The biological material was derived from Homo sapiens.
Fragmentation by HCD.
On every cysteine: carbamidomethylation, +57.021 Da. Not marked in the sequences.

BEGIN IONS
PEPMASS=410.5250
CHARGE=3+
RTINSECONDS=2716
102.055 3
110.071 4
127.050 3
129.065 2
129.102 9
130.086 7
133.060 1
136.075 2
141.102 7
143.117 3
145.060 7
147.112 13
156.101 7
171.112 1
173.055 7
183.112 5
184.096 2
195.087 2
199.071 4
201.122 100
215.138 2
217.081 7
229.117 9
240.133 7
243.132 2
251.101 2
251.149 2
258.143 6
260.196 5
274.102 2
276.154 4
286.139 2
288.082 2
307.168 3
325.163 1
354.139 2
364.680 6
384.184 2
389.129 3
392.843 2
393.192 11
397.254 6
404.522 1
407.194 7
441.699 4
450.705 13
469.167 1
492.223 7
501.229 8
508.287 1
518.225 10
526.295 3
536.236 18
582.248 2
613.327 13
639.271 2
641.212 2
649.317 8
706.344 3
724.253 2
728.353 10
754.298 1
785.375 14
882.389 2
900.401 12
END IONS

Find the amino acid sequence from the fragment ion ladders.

In neutral form, the 3+ precursor at m/z 410.5250 has a mass of 1228.553 Da.

y ions: C-terminus first, starting mass water plus a proton (19.018):
y1 147.112: +128.094 = K
y2 260.196: +113.084 = L/I
y3 397.254: +137.058 = H
y4 526.295: +129.041 = E
y5 613.327: +87.032 = S
y6 728.353: +115.026 = perhaps D
y7 785.375: +57.022 = G
y8 900.401: +115.026 = D
From the last y ion to the whole peptide (MH+): 329.16 = a stretch of undetermined residues

That gives [gap 329.16]DG[gap 115.026]SEHLK; these steps do not settle the rest. L is written for L/I.

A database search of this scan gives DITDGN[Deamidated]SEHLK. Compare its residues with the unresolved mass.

- DIT: calculated 329.159, observed 329.16
- N[Deamidated]: calculated 115.027, observed 115.026
Calculated mass 1228.557 Da; observed 1228.553 Da.

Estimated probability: 99%
Marked peaks: a2 (201.122) | y7 (785.375) | y8²⁺ (450.705) | y1 (147.112) | y5 (613.327) | y8 (900.401) | y7²⁺ (393.192) | y6 (728.353) | b2 (229.117) | y1-H2O (129.102) | y9²⁺ (501.229) | y1-NH3 (130.086) | internal-DG (173.055) | internal-TD (217.081) | internal-DG-CO (145.060) | y9-H2O²⁺ (492.223) | y6²⁺ (364.680) | y3 (397.254) | y2 (260.196) | immonium H (110.071) | internal-TD-H2O (199.071) | y8-H2O²⁺ (441.699) | internal-TDGN[Deamidated] (389.129) | y5²⁺ (307.168) | immonium E (102.055) | y4 (526.295) | internal-HL (251.149) | y8-H2O (882.389) | internal-IT (215.138) | internal-SEH (354.139) | y7-H2O²⁺ (384.184) | internal-DGN[Deamidated] (288.082) | internal-TDG (274.102) | internal-N[Deamidated]SEH (469.167) | y4-H2O (508.287) | p-H2O³⁺ (404.522)